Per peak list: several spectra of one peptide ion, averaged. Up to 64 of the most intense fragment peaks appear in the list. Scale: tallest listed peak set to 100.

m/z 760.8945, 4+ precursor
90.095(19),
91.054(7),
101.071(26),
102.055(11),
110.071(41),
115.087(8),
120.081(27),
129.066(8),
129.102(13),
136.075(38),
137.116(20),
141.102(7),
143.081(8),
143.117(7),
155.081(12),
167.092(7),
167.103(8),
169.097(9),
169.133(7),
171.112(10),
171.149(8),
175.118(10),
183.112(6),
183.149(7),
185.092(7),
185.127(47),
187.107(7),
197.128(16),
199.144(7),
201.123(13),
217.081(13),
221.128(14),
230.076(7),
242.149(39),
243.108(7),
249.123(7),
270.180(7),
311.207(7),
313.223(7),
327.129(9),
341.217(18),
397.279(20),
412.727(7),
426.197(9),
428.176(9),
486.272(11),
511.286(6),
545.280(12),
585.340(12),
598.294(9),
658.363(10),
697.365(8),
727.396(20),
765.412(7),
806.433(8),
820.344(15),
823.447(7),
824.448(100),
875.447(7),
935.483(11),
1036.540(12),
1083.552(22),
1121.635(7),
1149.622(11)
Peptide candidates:
1. TDINQALNR[Label:13C(6)15N(4)]LPQVEGTGGDVQPSQDLVR[Label:13C(6)15N(4)], 90%
Modified residues: a heavy SILAC label on R9 and a heavy SILAC label on R28; Calculated monoisotopic mass: 3039.5488 Da; Backbone bonds with an ion: 7 of 27; Source protein: Chaperone protein ClpB (clpB, P63284); Location: 62-89; Order taken from the database: T1-D2, I3-R9, P11-Q21, S23-D25, L26-V27
What each peak is: Imm-Q (101.071) | Imm-E (102.055) | y1 (185.127) | y3^2 (199.144) | b2 (217.081) | int(GGD) (230.076) | y3 (397.279) | y7^2 (412.727) | b4-18 (426.197) | int(PSQD) (428.176) | y6 (727.396) | y7-18 (806.433) | y7 (824.448) | y8-17 (935.483) | b9 (1036.540) | a10 (1121.635) | b10 (1149.622)

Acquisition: Species: Escherichia coli. MS2 fragmentation method: HCD.